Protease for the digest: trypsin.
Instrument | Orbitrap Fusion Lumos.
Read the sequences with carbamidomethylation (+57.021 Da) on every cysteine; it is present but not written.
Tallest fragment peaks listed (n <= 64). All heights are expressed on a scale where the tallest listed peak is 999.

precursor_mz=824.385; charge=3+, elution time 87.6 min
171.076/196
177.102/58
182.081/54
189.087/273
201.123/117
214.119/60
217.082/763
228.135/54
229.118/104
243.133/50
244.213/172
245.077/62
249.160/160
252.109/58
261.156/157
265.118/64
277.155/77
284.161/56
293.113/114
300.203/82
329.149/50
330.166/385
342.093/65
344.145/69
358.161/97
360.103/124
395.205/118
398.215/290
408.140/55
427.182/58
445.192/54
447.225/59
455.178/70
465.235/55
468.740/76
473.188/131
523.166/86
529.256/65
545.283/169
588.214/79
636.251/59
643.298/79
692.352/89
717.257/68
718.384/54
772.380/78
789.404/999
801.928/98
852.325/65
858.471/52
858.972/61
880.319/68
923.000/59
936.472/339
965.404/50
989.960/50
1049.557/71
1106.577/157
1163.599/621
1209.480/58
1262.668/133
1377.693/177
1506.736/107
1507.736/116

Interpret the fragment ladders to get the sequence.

Precursor at m/z 824.385 and 3+, hence neutral mass 2470.133 Da.

y ladder, starting at 19.018 for water plus a proton, read from the C-terminus:
y2 261.156: +242.138 = a mass that would fit E + L/I, or K + N
y3 398.215: +137.059 = H
y4 545.283: +147.068 = F
y5 692.352: +147.069 = F
y6 789.404: +97.052 = P
y7 936.472: +147.068 = F
y8 1049.557: +113.085 = L/I
y9 1106.577: +57.020 = G
y10 1163.599: +57.022 = G
y11 1262.668: +99.069 = V
y12 1377.693: +115.025 = D
y13 1506.736: +129.043 = E
Delta mass, final y ion to intact peptide (MH+): 964.40 = a gap that this step does not resolve

Start at 1.007 (a proton) and follow the b series from the N-terminus:
b2 217.082: +216.075 = a mass that would fit D + T, or E + S
b3 330.166: +113.084 = L/I
b 852.325: +522.159 = a gap that this step does not resolve
b 965.404: +113.079 = L/I
b 1209.480: +244.076 = a mass that would fit D + E, or M(+15.99) + P

That gives <216.075>L<522.159>LEDVGGLFPFFH<242.138>; these steps do not settle the rest. Read L as L or I.

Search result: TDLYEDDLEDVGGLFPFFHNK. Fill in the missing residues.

216.075 Da is TD, whose residues add up to 216.075.
522.159 Da is YEDD, whose residues add up to 522.160.
242.138 Da is NK, whose residues add up to 242.138.
Its calculated mass is 2470.133 Da, and the precursor gives 2470.133.

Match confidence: 0.99
Interpreted peaks:
189.087  a2
201.123  int. DL-CO
214.119  int. VGG
217.082  b2
228.135  int. GGL
229.118  int. DL
243.133  int. LE
245.077  int. ED
249.160  int. LY-CO
252.109  int. HN
261.156  y2
265.118  int. YE-CO
277.155  int. LY
293.113  int. YE
330.166  b3
342.093  int. EDD-H2O
344.145  int. DDL
358.161  int. DLE
360.103  int. EDD
395.205  y6++
398.215  y3
408.140  int. YED
468.740  y7++
473.188  int. EDDL
523.166  int. YEDD
529.256  int. PFFH
545.283  y4
643.298  int. PFFHN
692.352  y5
772.380  y6-NH3
789.404  y6
852.325  b7
936.472  y7
965.404  b8
989.960  y17++
1049.557  y8
1106.577  y9
1163.599  y10
1209.480  b10
1262.668  y11
1377.693  y12
1506.736  y13
1507.736  y13 M+1